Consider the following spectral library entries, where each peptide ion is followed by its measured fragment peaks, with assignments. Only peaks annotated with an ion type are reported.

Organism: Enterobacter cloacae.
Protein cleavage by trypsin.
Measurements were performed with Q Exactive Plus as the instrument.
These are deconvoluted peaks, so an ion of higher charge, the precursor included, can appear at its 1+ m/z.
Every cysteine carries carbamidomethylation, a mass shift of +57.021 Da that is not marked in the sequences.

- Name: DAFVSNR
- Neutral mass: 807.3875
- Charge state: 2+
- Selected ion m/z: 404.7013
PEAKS
m_z 60.045 intensity 7 ann imm(S), m_z 72.082 intensity 68 ann imm(V), m_z 87.056 intensity 6 ann imm(N), m_z 88.040 intensity 9 ann a1, m_z 112.088 intensity 13 ann imm(R-NH3),
m_z 120.081 intensity 100 ann imm(F), m_z 158.093 intensity 12 ann y1-NH3, m_z 159.077 intensity 51 ann a2, m_z 159.113 intensity 9 ann internal-VS-CO, m_z 175.119 intensity 61 ann y1,
m_z 187.072 intensity 23 ann b2, m_z 187.108 intensity 8 ann internal-VS, m_z 219.150 intensity 18 ann internal-FV-CO, m_z 247.145 intensity 3 ann internal-FV, m_z 272.136 intensity 10 ann y2-NH3,
m_z 289.163 intensity 3 ann y2, m_z 334.140 intensity 5 ann b3, m_z 359.167 intensity 4 ann y3-NH3, m_z 376.194 intensity 53 ann y3, m_z 457.249 intensity 3 ann y4-H2O,
m_z 475.264 intensity 57 ann y4, m_z 622.332 intensity 36 ann y5
Estimated confidence: probable